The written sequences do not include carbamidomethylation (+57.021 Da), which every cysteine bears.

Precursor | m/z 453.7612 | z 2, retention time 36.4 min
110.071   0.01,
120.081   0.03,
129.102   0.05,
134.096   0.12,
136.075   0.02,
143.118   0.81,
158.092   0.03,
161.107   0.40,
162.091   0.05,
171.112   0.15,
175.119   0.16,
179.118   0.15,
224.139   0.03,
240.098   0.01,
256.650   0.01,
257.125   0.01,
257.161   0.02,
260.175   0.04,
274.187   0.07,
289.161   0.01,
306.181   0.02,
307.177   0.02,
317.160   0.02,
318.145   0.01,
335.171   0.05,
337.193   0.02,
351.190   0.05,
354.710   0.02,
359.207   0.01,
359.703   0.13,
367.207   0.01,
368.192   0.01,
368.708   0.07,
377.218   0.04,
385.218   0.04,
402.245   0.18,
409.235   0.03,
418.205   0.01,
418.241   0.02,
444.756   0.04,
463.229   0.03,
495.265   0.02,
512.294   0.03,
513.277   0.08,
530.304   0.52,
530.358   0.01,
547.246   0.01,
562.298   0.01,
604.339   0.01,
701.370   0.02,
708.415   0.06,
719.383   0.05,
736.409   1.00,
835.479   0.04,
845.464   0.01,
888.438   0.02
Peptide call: KFTQLNR (55%); else KTFQLNR (35%)
Another sequence also explains some of the peaks.
Labelled peaks for the leading candidate: 175.119 -> y1 | 289.161 -> y2 | 402.245 -> y3 | 530.304 -> y4 | 377.218 -> b3 | 158.092 -> y1-NH3 | 385.218 -> y3-NH3 | 512.294 -> y4-H2O | 513.277 -> y4-NH3 | 307.177 -> y5-H2O++ | 359.207 -> b3-H2O | 444.756 -> precursor-H2O++ | 120.081 -> Imm-F

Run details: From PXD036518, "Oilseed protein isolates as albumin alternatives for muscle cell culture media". Sample conditions: organism: Brassica napus; material: rapeseed protein isolate; extract: alkaline extraction, acid precipitation, soluble at pH 7.2, ultrafiltration 3 kDa. The enzyme used for digestion was trypsin. Peptides were fragmented with HCD and the spectra were recorded on Orbitrap Exploris 480.